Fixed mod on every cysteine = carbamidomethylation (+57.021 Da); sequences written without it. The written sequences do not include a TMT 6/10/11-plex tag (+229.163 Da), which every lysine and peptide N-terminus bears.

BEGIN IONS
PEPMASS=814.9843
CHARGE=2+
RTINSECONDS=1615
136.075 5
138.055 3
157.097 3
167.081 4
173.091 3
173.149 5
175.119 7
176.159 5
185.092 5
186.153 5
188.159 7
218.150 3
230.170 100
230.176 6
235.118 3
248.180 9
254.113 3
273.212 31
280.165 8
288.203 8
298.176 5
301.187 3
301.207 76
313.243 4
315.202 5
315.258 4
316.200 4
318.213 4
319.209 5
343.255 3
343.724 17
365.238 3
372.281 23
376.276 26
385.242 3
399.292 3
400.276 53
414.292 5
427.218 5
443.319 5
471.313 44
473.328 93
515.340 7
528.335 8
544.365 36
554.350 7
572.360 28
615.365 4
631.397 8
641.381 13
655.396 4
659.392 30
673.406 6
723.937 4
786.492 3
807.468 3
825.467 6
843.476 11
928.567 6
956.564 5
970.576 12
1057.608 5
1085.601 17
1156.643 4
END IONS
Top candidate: AVATSPSLEAPK
Certainty: 0.99
Modified residues: only the fixed ones
Formula: C67[13C]8H127N15[15N]2O22
Theoretical neutral mass: 1627.9551 Da
Protein: G protein regulated inducer of neurite outgrowth 2 (Gprin2, D3ZH78)
Neutral mass: 1627.954 Da
Residues the ladder does not order: P6-S7
Fragment ions: 230.170 -> whole tag, 473.328 -> y2, 301.207 -> b1, 400.276 -> b2, 471.313 -> b3, 544.365 -> y3, 273.212 -> a1, 659.392 -> b5, 572.360 -> b4, 376.276 -> y1, 372.281 -> a2, 1085.601 -> b9, 641.381 -> b5-H2O, 970.576 -> y7, 843.476 -> b7, 280.165 -> internal PSL-H2O, 631.397 -> a5, 554.350 -> b4-H2O, 928.567 -> a8, 673.406 -> y4, 825.467 -> b7-H2O, 185.092 -> internal SP, 443.319 -> a3, 1057.608 -> y8, 956.564 -> b8, 298.176 -> internal PSL, 427.218 -> internal PSLE, 167.081 -> internal SP-H2O, 655.396 -> y4-H2O, 1156.643 -> b10, 157.097 -> internal SP-CO, 786.492 -> y5, 173.091 -> internal AT

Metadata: Biological source: Rattus norvegicus. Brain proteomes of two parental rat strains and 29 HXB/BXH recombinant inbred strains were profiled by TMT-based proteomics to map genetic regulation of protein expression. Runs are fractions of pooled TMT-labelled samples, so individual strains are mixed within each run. The sample: material: whole brain. Proteins were subjected to digestion with trypsin. The instrument in this experiment was Orbitrap Fusion; ions were fragmented by HCD.